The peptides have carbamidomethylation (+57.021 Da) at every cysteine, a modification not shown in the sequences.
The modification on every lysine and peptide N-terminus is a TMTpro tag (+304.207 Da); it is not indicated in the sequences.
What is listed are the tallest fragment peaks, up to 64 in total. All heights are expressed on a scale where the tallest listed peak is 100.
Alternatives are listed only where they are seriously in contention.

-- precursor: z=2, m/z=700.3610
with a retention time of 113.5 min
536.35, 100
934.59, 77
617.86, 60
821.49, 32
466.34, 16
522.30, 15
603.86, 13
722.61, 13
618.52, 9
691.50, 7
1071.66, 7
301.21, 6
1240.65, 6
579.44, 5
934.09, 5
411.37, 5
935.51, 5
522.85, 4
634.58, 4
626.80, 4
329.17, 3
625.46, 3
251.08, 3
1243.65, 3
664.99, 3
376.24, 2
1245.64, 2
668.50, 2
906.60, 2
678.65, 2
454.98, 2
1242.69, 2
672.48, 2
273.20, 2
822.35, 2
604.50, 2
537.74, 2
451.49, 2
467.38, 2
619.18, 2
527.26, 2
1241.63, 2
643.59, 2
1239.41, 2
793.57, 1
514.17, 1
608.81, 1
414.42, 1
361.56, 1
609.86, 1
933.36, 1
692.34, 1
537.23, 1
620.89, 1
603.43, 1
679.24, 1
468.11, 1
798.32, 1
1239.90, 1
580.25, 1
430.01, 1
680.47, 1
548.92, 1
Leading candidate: ACWVLHYF
Match confidence: 99%
PTMs: only the fixed ones | Elemental formula: C62[13C]7H95N13[15N]2O14S | Calculated monoisotopic mass: 1398.7079 Da | Precursor mass error: -0.3 ppm | Bonds covered: 7 of 7 | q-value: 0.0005 | Protein: Importin-7 (Ipo7, Q9EPL8) | Residues: 476-483 | Organism: Mus musculus | Measured neutral mass: 1398.707 Da | Termini: one end was not made by the enzyme
Labelled peaks:
536.35, 100 [b2]
934.59, 77 [b5]
617.86, 60 [b7++]
821.49, 32 [b4]
466.34, 16 [y3]
522.30, 15 [n/a]
603.86, 13 [n/a]
722.61, 13 [b3]
618.52, 9 [n/a]
691.50, 7 [prec-H2O++]
1071.66, 7 [b6]
301.21, 6 [n/a]
1240.65, 6 [n/a]
579.44, 5 [y4]
934.09, 5 [n/a]
411.37, 5 [n/a]
935.51, 5 [b5 iso1]
522.85, 4 [n/a]
634.58, 4 [n/a]
626.80, 4 [n/a]
329.17, 3 [y2]
625.46, 3 [n/a]
251.08, 3 [n/a]
1243.65, 3 [n/a]
664.99, 3 [n/a]
376.24, 2 [b1]
1245.64, 2 [n/a]
668.50, 2 [n/a]
906.60, 2 [a5]
678.65, 2 [n/a]
454.98, 2 [n/a]
1242.69, 2 [n/a]
672.48, 2 [n/a]
273.20, 2 [n/a]
822.35, 2 [b4 iso1]
604.50, 2 [n/a]
537.74, 2 [n/a]
451.49, 2 [n/a]
467.38, 2 [y3 iso1]
619.18, 2 [n/a]
527.26, 2 [n/a]
1241.63, 2 [n/a]
643.59, 2 [n/a]
1239.41, 2 [n/a]
793.57, 1 [n/a]
514.17, 1 [n/a]
608.81, 1 [n/a]
414.42, 1 [n/a]
361.56, 1 [n/a]
609.86, 1 [n/a]
933.36, 1 [n/a]
692.34, 1 [n/a]
537.23, 1 [b2 iso1]
620.89, 1 [n/a]
603.43, 1 [n/a]
679.24, 1 [n/a]
468.11, 1 [n/a]
798.32, 1 [n/a]
1239.90, 1 [n/a]
580.25, 1 [y4 iso1]
430.01, 1 [n/a]
680.47, 1 [n/a]
548.92, 1 [n/a]

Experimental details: Species of origin: Mus musculus. Conditions of this sample: material: retina; mixed conditions: nine mouse strains at 4, 12 and 18 months, both sexes, plus pooled carrier channel. Proteolytic enzyme: trypsin. The instrument in this experiment was Orbitrap Eclipse; ions were fragmented by CID. Expect fragment mass errors of up to 0.5 m/z.